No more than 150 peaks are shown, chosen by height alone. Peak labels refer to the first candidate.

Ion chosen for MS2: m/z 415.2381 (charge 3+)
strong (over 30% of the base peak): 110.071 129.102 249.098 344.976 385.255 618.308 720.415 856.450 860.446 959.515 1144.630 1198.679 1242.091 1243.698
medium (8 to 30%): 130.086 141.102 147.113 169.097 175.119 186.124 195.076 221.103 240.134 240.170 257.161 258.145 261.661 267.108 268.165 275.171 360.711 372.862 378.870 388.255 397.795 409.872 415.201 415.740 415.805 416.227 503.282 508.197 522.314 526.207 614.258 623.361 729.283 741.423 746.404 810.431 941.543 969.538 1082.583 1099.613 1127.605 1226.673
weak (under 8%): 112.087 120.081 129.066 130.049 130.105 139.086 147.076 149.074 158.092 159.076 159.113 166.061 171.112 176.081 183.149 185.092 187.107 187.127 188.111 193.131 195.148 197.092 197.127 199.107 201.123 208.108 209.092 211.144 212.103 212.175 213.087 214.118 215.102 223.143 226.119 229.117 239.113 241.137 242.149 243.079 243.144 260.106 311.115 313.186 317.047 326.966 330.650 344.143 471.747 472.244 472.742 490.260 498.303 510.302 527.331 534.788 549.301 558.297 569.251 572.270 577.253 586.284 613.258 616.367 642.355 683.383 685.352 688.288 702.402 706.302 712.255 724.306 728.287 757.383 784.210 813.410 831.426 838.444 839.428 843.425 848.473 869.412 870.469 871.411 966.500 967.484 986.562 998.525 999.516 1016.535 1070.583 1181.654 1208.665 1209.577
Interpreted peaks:
* 147.11 = y1+
* 275.17 = y2+
* 388.26 = y3+
* 503.28 = y4+
* 618.31 = y5+
* 746.40 = y6+
* 860.45 = y7+
* 959.52 = y8+
* 498.30 = b4+
* 741.42 = b6+
* 856.45 = b7+
* 969.54 = b8+
* 549.30 = b9++
* 130.09 = y1-NH3+
* 257.16 = y2-H2O+
* 258.15 = y2-NH3+
* 843.43 = y7-NH3+
* 471.75 = y8-NH3++
* 1070.58 = y9-NH3+
* 268.17 = b2-NH3+
* 838.44 = b7-H2O+
* 839.43 = b7-NH3+
* 129.10 = a1+
* 941.54 = a8+
* 1243.70 = parent+
* 344.14 = internal-DDI
* 130.11 = a1+ isotope
Shortlist:
1) (+57.02)-VKVNKDDIQK - 60%
2) VK(+57.02)VNKDDIQK - 15%
Localization is not certain.

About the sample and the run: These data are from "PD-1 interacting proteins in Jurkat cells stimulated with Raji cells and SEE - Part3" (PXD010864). Source species: Homo sapiens. Affinity purification-mass spectrometry of Twin-Strep-tagged PD-1 expressed in Jurkat T cells to define the PD-1 interactome after contact with Raji B cells, with or without PD-L1 and the superantigen SEE. Cells were lysed before or 2 and 5 min after contact, with untagged PD-1 Jurkat cells as specificity controls, in three biological replicates. The runs here are peak lists from data-dependent runs used for spectral library building. Recorded for this sample: strain: Jurkat T cells with Raji B cells; material: cell lysate; extract: Strep-Tactin affinity purification of PD-1 complexes. Proteolytic enzyme: trypsin. Measured on Orbitrap Fusion Lumos. The software merged each recognised isotope cluster into one peak at charge 1.